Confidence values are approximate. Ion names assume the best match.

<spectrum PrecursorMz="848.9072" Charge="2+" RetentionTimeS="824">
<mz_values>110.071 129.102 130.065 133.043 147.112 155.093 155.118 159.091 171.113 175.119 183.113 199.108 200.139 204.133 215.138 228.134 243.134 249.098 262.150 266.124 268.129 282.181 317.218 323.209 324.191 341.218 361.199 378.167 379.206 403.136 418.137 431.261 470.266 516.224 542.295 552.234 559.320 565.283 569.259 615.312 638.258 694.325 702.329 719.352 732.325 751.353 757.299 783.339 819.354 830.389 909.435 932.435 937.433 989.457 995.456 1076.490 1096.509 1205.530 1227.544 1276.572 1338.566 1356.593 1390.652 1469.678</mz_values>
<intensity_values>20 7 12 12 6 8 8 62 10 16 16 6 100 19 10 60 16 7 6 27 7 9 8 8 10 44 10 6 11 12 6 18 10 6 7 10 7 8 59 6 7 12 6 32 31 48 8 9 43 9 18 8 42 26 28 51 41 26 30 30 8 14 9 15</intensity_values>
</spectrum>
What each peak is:
- a2, 200.139
- b2, 228.134
- b3, 341.218
- y9, 1096.509
- y6, 719.352
- y10, 1227.544
- y8, 995.456
- y2, 204.133
- y4, 431.261
- y12, 1469.678
- y11, 1356.593
- internal-C[+57.0215]QN, 403.136
- C(cam) immonium, 133.043
- b3-17, 324.191
- b4, 470.266
- y7-18, 830.389
- b3-18, 323.209
- y3, 317.218
- y11-18, 1338.566
- y1-18, 129.102
- y5, 559.320
- y5-17, 542.295
- internal-EC[+57.0215]Q, 418.137
- y6-17, 702.329
- y1, 147.112
- internal-TFE, 378.167
- internal-C[+57.0215]QNL, 516.224
Assignment: NLLEMTFEC[+57.0215]QNLGK [99%]
Modified residues: carbamidomethylation on C9
Formula: C72H117N19O24S2
Calculated monoisotopic mass: 1695.7960 Da
Share of listed intensity explained: 43%
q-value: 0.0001
Measured neutral mass: 1695.800 Da
Residues whose order the peaks leave open: N1-L2, F7-E8

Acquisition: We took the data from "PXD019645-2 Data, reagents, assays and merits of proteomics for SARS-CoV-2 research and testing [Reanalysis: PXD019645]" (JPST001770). The proteins had been digested by trypsin. Which instrument? Orbitrap Fusion Lumos.